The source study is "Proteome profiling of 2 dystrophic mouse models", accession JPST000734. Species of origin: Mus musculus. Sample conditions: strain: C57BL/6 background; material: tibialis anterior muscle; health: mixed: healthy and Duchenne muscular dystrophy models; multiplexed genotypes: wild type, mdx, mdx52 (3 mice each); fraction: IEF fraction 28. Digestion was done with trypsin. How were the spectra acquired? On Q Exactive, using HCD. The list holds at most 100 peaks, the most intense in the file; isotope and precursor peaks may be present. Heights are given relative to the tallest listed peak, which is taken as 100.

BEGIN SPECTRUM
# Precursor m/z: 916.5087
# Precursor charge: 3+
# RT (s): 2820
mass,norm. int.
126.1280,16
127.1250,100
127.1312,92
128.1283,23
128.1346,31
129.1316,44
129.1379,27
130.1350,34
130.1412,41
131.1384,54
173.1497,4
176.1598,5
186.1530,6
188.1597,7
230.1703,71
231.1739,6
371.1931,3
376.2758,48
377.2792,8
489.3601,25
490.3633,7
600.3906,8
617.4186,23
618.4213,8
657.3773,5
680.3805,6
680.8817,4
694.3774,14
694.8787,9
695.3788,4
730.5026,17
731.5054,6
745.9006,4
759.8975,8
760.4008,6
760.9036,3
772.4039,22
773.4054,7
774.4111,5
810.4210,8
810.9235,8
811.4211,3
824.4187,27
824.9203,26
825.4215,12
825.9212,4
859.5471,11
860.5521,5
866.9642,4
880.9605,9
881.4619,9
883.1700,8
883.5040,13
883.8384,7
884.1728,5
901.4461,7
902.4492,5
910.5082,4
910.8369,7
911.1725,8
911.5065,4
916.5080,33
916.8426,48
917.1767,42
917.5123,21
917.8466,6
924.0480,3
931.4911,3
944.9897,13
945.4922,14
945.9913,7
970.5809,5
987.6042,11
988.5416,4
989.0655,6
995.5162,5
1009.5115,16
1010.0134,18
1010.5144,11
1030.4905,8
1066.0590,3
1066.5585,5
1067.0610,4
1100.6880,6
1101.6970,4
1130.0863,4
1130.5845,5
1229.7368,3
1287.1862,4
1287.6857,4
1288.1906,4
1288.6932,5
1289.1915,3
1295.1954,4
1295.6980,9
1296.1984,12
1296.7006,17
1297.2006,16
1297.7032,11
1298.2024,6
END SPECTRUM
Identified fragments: y1 +K(+229.16) 376.28, y2 +L 489.36, y3 +Q 617.42, y4 +I 730.50, y5 +E 859.55, y6 +Q 987.60, y7 +I 1100.69, y8 +E 1229.74, y11^2 +EK(+229.16)M 924.05, b3 +(+229.16)-AQK(+100.02) 657.38, b4 +D 772.40, b5 +E 901.45, b6 +E 1030.49, b7^2 +K(+229.16) 694.38, b8^2 +M 759.90, b9^2 +E 824.42, b10^2 +I 880.96, b11^2 +Q 944.99, b12^2 +E 1009.51, b13^2 +I 1066.06, b14^2 +Q 1130.09, y3-17 600.39, y6-17 970.58, parent-18^3 910.51, parent^3 916.51, internal EIQ 371.19, cleaved tag 230.17, reporter ion 126.13, reporter ion 127.13, reporter ion 127.13, reporter ion 128.13, reporter ion 128.13, reporter ion 129.13, reporter ion 129.14, reporter ion 130.14, reporter ion 130.14, reporter ion 131.14, cleaved tag iso1 231.17, y1 iso1 377.28, y2 iso1 490.36, y3 iso1 618.42, b7^2 iso1 694.88, b7^2 iso2 695.38, y4 iso1 731.51, b8^2 iso1 760.40, b8^2 iso2 760.90, b4 iso1 773.41, b4 iso2 774.41, b9^2 iso1 824.92, b9^2 iso2 825.42, b9^2 iso3 825.92, y5 iso1 860.55, b10^2 iso1 881.46, b5 iso1 902.45, parent-18^3 iso1 910.84, parent-18^3 iso2 911.17, parent-18^3 iso3 911.51, parent^3 iso1 916.84, parent^3 iso2 917.18, parent^3 iso3 917.51, b11^2 iso1 945.49, b11^2 iso2 945.99, b12^2 iso1 1010.01, b12^2 iso2 1010.51, b13^2 iso1 1066.56, b13^2 iso2 1067.06, y7 iso1 1101.70, b14^2 iso1 1130.58
Peptide candidates:
#1 (+229.16)-AQK(+100.02)DEEK(+229.16)MEIQEIQLK(+229.16) (fairly high, 90%)
Monoisotopic mass: 2746.5031 Da; Precursor error: +0.4 ppm; Matched intensity: 85%; Bonds covered: 13 of 15; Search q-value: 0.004; Organism: Mus musculus; Neutral mass: 2746.504 Da; Order not fixed by the main ion series: A1-K3